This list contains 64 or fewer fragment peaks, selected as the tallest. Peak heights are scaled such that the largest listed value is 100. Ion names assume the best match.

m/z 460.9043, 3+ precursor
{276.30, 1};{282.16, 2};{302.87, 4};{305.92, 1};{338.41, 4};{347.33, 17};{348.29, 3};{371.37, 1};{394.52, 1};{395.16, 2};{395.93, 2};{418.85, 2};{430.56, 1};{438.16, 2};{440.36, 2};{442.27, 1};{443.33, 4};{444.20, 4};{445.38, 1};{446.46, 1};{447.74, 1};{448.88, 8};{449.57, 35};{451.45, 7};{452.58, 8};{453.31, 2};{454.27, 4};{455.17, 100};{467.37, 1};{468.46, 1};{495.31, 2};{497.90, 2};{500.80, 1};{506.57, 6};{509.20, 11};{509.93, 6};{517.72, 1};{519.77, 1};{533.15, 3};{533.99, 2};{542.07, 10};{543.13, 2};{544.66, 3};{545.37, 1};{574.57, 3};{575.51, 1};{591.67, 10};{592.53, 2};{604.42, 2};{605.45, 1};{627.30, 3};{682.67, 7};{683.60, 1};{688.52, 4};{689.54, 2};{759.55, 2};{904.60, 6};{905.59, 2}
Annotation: y3 at 347.33, y5 at 574.57, y6 at 688.52, y8(2+) at 448.88, y9(2+) at 506.57, y10(2+) at 542.07, y11(2+) at 591.67, y4-NH3 at 443.33, b9-H2O(2+) at 452.58, b10-H2O(2+) at 509.20, p-H2O(3+) at 455.17, y5+i at 575.51
Possible peptides:
1. QAVADHANNLATR, 0.99
Monoisotopic mass: 1379.6906 Da
Share of listed intensity explained: 57%
Bond coverage: 7 of 12
Measured neutral mass: 1379.691 Da
Order not fixed by the main ion series: Q1-A2, H6-A7, N9-L10, A11-R13

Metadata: Sample: Selaginella moellendorffii. Recorded for this sample: run type: fraction series; material: green tissue; extract: native protein extract, size exclusion chromatography; fraction: SEC fraction 04. Protein cleavage by trypsin. Mass spectrometer: Orbitrap Fusion Lumos. Fragment m/z values are accurate only to about 0.5.